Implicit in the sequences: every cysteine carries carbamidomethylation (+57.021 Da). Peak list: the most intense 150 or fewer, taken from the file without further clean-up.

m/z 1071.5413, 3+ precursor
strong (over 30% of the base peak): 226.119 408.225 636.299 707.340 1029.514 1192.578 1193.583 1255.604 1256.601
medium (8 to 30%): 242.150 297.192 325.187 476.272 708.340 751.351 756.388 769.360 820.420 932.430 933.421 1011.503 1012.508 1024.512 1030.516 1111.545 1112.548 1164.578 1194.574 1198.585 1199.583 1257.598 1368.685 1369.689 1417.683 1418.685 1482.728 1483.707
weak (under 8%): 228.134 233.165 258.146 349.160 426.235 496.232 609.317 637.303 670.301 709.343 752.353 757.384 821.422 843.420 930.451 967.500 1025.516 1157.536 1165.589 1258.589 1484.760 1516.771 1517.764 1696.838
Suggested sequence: FLPNHFSSVYPGAVTINLGSSGFIACSLEK
ID confidence: firm, 99%
Molecular formula: C147H222N36O43S | Mass error: +0.3 ppm | Matched intensity: 84% | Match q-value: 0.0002 | Protein match: Aluminum induced protein with YGL and LRDR motifs (At3g22850, Q9LIL3) | Residues: 31-60 | Organism: Arabidopsis thaliana | Neutral mass: 3211.602 Da | Order not fixed by the main ion series: F1-H5, P11-A13, T15-I16, S27-K30
Ion assignments: 1192.578 [b10]; 1255.604 [y12]; 1193.583 [b10 M+1]; 707.340 [y6]; 1256.601 [y12 M+1]; 1029.514 [b9]; 636.299 [y5]; 226.119 [internal PGA]; 1482.728 [y14]; 1011.503 [b9-H2O]; 1024.512 [y9]; 476.272 [y4]; 325.187 [internal LPN]; 1030.516 [b9 M+1]; 1111.545 [y10]; 1257.598 [y12 M+2]; 1198.585 [y11]; 708.340 [y6 M+1]; 820.420 [y7]; 756.388 [b6]; 1417.683 [b13]; 1012.508 [b9-H2O M+1]; 1368.685 [y13]; 1369.689 [y13 M+1]; 1418.685 [b13 M+1]; 1199.583 [y11 M+1]; 1112.548 [y10 M+1]; 1164.578 [a10]; 228.134 [internal IN]; 1025.516 [y9 M+1]; 426.235 [internal PGAVT]; 821.422 [y7 M+1]; 233.165 [a2]; 258.146 [y2-H2O]; 349.160 [internal PNH]; 709.343 [y6 M+2]; 1165.589 [a10 M+1]; 930.451 [b8]; 967.500 [y8]; 637.303 [y5 M+1]; 757.384 [b6 M+1]; 1516.771 [b14]; 843.420 [b7]; 1517.764 [b14 M+1]; 496.232 [internal PNHF]; 609.317 [b5]; 1696.838 [y16]

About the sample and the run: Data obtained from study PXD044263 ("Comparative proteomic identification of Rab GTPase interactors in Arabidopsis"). This one is from Arabidopsis thaliana. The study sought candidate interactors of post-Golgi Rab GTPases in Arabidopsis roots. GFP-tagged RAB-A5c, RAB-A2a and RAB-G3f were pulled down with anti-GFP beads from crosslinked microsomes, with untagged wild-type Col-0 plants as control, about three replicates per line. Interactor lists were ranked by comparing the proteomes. Sample conditions: strain: Col-0; material: roots; treatment: naphthyl acetic acid; dose: 5 µM; time: 3 days after treatment (17 days growth); medium: 0.3x Murashige and Skoog, 1% sucrose, liquid; extract: anti-GFP co-immunoprecipitation of crosslinked microsomes. enzyme=trypsin. Instrument: Q Exactive.